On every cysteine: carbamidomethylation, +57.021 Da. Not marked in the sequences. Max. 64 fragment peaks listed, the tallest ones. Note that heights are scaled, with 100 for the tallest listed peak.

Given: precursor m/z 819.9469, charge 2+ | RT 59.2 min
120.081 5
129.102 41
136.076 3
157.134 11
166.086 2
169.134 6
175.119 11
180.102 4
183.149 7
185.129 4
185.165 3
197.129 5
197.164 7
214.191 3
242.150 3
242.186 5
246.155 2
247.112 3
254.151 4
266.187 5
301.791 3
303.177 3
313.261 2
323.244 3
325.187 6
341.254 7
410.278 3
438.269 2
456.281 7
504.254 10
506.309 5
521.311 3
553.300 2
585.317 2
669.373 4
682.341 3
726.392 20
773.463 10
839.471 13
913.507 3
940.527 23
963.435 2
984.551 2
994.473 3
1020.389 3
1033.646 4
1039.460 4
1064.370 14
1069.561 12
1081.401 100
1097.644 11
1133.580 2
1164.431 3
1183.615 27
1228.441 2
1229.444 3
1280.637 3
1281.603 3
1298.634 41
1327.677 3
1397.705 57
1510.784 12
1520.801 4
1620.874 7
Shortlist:
  KIVDNETLGYFLAR (prob. 99%)
Mass error: +0.9 ppm | Matched intensity: 50% | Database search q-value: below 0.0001 | Precursor neutral mass: 1637.879 Da | Order not fixed by the main ion series: none
Peaks accounted for:
120.081 5 F immonium
129.102 41 ?
136.076 3 Y immonium
157.134 11 internal-LA-CO
166.086 2 ?
169.134 6 ?
175.119 11 y1
180.102 4 ?
183.149 7 ?
185.129 4 internal-LA
185.165 3 ?
197.129 5 ?
197.164 7 ?
214.191 3 a2
242.150 3 ?
242.186 5 b2
246.155 2 y2
247.112 3 ?
254.151 4 ?
266.187 5 ?
301.791 3 ?
303.177 3 ?
313.261 2 a3
323.244 3 b3-H2O
325.187 6 ?
341.254 7 b3
410.278 3 ?
438.269 2 b4-H2O
456.281 7 b4
504.254 10 ?
506.309 5 y4
521.311 3 ?
553.300 2 b5-NH3
585.317 2 ?
669.373 4 y5
682.341 3 b6-NH3
726.392 20 y6
773.463 10 ?
839.471 13 y7
913.507 3 b8
940.527 23 y8
963.435 2 ?
984.551 2 ?
994.473 3 ?
1020.389 3 ?
1033.646 4 ?
1039.460 4 ?
1064.370 14 ?
1069.561 12 y9
1081.401 100 ?
1097.644 11 ?
1133.580 2 b10
1164.431 3 ?
1183.615 27 y10
1228.441 2 ?
1229.444 3 ?
1280.637 3 b11
1281.603 3 y11-NH3
1298.634 41 y11
1327.677 3 ?
1397.705 57 y12
1510.784 12 y13
1520.801 4 ?
1620.874 7 ?

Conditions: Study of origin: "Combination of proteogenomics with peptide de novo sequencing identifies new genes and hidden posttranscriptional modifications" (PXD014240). This sample is of Sordaria macrospora origin. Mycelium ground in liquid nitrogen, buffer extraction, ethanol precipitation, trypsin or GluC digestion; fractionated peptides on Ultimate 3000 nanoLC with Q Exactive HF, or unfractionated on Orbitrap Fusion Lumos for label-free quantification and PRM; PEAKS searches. Recorded for this sample: strain: R19027 (wild type); genotype: wild type; genome: PRJNA391581; material: mycelium; time: 7 days; medium: BMM liquid medium; method: trypsin digestion, pH 8. The enzyme used for digestion was trypsin.